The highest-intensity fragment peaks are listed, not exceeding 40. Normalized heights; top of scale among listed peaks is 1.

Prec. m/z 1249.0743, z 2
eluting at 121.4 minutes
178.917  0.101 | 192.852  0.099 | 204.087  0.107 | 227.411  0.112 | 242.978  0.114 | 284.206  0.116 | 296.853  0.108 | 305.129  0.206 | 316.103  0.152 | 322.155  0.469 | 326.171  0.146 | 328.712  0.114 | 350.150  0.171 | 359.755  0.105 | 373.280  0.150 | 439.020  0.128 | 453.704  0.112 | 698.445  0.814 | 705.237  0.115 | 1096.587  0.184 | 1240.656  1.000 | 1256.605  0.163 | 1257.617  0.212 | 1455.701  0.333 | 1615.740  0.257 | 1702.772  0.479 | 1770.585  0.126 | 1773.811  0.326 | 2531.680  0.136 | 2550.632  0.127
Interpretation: WYFGGLASC[+57.0215]GAAC[+57.0215]C[+57.0215]THPLDLIK
Estimated probability: 0.90
Modified residues: carbamidomethylation on C9, carbamidomethylation on C13 and carbamidomethylation on C14; Formula: C111H165N29O31S3; Calculated monoisotopic mass: 2496.1388 Da; Precursor error: -1.9 ppm; Explained intensity: 55%; Residues whose order the peaks leave open: W1-Y2, F3-L6, G10-A12, C14-H16, P17-D19, L20-K22
Matched peaks:
a2+ 322.155
int(PLD) 326.171
b2+ 350.150
y3+ 373.280
y6+ 698.445
y9+ 1096.587
y10+ 1256.605
y10+ 13C 1257.617
y13+ 1455.701
y14+ 1615.740
y15+ 1702.772
y16+ 1773.811

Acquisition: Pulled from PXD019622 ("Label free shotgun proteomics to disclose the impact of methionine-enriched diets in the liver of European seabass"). The material is from Dicentrarchus labrax. The peptides come from proteins digested with trypsin. The experiment used Q Exactive as its mass spectrometer.